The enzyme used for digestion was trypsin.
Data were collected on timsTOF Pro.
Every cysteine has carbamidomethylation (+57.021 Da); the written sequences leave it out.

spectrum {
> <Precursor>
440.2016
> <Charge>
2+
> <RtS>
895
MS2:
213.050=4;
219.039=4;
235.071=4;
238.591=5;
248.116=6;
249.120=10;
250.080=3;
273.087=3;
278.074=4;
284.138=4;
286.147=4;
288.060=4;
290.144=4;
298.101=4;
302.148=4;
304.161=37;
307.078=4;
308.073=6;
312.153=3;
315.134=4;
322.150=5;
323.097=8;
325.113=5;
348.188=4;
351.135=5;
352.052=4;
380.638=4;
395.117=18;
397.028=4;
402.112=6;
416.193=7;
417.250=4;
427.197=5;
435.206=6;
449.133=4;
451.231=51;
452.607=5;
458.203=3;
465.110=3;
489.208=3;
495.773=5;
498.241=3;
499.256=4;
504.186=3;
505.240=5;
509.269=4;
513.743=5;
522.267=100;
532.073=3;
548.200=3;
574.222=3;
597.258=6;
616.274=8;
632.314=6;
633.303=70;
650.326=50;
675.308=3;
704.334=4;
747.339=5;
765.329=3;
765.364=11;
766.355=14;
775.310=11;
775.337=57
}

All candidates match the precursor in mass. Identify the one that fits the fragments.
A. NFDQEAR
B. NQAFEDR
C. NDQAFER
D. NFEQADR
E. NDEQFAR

Result: C, NDQAFER. Matched b and y ion counts: 1 for A, 2 for B, 5 for C, 2 for D and 2 for E.

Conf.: very high
Fragment assignments: y(2) (304.161); y(3) (451.231); y(4) (522.267); y(5) (650.326); y(6) (765.364); y(2)-H2O (286.147); y(4)-NH3 (505.240); y(5)-H2O (632.314); y(5)-NH3 (633.303); y(6)-H2O (747.339); b(2)-NH3 (213.050)